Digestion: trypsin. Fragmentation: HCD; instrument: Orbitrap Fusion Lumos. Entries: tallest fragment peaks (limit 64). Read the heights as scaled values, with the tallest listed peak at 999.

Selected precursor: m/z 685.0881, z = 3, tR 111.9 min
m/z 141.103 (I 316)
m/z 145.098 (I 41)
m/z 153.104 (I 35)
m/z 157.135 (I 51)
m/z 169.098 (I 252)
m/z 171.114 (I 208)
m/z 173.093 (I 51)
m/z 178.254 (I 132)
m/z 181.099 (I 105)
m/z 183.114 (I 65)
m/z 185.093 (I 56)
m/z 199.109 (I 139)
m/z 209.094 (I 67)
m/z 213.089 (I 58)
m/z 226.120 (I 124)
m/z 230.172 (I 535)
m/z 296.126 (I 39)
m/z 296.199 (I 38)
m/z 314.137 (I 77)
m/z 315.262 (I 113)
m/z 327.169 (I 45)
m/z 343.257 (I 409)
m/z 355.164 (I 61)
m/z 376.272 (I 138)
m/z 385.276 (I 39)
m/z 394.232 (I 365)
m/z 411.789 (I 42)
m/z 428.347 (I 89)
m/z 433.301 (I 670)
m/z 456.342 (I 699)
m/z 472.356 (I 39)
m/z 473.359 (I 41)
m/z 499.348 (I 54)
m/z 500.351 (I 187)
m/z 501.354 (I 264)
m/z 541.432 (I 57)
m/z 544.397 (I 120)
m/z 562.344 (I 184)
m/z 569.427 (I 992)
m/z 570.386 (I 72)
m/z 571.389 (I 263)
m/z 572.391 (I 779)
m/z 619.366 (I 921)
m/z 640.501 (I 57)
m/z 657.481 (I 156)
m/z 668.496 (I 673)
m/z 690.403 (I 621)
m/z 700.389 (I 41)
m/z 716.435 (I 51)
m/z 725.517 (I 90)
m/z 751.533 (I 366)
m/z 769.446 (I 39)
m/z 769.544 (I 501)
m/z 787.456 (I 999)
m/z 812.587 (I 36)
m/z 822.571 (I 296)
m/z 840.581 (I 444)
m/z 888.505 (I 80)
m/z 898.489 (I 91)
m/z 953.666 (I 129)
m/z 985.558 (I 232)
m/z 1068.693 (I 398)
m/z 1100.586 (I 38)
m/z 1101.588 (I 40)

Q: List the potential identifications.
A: [+229.1629]-LILVTAIN[+0.9840]PTPAGEGK[+229.1629] - confident, 99%

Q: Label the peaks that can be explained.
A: y2 at 433.30; y3 at 562.34; y4 at 619.37; y5 at 690.40; y6 at 787.46; y6^2 at 394.23; y7 at 888.51; y8 at 985.56; y9 at 1100.59; b1 at 343.26; b2 at 456.34; b3 at 569.43; b4 at 668.50; b5 at 769.54; b6 at 840.58; b7 at 953.67; b8 at 1068.69; y6-18 at 769.45; b5-18 at 751.53; b6-18 at 822.57; a1 at 315.26; a2 at 428.35; a3 at 541.43; a4 at 640.50; a6 at 812.59; internal PA-28 at 141.10; internal TA-28 at 145.10; internal PA at 169.10; internal PT-28 at 171.11; internal TA at 173.09; internal PT-18 at 181.10; internal N[+0.9840]P-28 at 185.09; internal PT at 199.11; internal N[+0.9840]P at 213.09; internal PAG at 226.12; internal N[+0.9840]PT-18 at 296.13; internal N[+0.9840]PT at 314.14; internal TPAG at 327.17; internal PAGE at 355.16; cleaved tag at 230.17; y9 13C at 1101.59

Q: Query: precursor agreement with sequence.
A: Expected m/z 685.0818; deviation +9.2 ppm.

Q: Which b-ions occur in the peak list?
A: b1, b2, b3, b4, b5, b6, b7 and b8.

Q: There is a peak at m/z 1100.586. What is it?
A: That peak, m/z 1100.586, is y9: the last 9 residues (NPTPAGEGK), charge 1+.

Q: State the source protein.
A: Formate--tetrahydrofolate ligase 1 (fhs1, Q251P8), residues 56 to 71 (other genes whose proteins hold it: 1).